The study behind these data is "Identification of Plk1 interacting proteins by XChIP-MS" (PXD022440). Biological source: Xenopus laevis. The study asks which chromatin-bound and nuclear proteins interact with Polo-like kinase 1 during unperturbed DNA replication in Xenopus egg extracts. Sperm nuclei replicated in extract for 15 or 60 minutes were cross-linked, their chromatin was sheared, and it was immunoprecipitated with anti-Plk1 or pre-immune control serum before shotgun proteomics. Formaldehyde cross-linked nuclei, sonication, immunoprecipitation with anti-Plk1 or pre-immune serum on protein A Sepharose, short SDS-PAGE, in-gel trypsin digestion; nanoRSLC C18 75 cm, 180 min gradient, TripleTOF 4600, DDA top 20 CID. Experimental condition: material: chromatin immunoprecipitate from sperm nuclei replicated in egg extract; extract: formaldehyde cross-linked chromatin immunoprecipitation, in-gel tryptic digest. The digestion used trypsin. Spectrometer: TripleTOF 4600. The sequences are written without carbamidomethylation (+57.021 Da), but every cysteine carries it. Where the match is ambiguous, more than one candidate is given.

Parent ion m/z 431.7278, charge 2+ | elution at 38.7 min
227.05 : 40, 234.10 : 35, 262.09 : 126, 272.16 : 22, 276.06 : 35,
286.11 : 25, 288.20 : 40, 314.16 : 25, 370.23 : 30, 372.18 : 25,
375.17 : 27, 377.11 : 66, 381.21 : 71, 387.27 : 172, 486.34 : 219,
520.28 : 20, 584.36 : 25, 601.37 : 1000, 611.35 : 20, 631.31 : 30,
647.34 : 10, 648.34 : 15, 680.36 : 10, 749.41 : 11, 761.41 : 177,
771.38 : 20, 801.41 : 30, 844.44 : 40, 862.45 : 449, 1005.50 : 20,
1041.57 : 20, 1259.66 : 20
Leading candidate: TCDVVIR
Confidence in the match: 99%
Mods: only the fixed ones
Molecular formula: C35H63N11O12S
Matched intensity: 81%
Cleavages seen: 5 of 6
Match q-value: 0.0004
Residues the ladder does not order: I6-R7
Assignments: 262.09 b2, 288.20 y2, 377.11 b3, 381.21 y6++, 387.27 y3, 486.34 y4, 601.37 y5, 761.41 y6, 862.45 precursor